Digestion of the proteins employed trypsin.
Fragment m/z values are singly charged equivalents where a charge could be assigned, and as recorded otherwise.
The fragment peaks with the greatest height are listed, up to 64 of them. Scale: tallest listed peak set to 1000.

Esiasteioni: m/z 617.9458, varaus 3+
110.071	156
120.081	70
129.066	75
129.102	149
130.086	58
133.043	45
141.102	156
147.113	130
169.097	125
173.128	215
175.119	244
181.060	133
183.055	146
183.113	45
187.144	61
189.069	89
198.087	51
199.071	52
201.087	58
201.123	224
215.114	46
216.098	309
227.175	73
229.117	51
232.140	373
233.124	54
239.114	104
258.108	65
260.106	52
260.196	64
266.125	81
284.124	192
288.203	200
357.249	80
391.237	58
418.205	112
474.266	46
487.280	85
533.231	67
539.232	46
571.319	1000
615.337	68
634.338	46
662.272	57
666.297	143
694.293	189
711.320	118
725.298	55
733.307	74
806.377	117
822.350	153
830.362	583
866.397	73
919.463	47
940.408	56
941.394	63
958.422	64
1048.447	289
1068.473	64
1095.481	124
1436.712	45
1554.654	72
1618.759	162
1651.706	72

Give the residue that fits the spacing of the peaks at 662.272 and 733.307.
Between the peaks lies a gap of 71.035, matching alanine (A), for which the residue mass is 71.037.

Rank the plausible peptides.
ISPADSWHQPAEDADGR [99%]

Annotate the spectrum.
175.119 -> y1, 232.140 -> y2, 418.205 -> y4, 533.231 -> y5, 662.272 -> y6, 733.307 -> y7, 830.362 -> y8, 958.422 -> y9, 1095.481 -> y10, 1554.654 -> y14, 1651.706 -> y15, 201.123 -> b2, 215.114 -> y2-NH3, 940.408 -> y9-H2O, 941.394 -> y9-NH3, 183.113 -> b2-H2O, 173.128 -> a2, 284.124 -> int. PAD, 539.232 -> int. SWHQ, 694.293 -> int. PADSWH, 110.071 -> imm. H

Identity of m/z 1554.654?
The peak at m/z 1554.654 is assigned to y14, which represents the last 14 residues (ADSWHQPAEDADGR), charge 1+.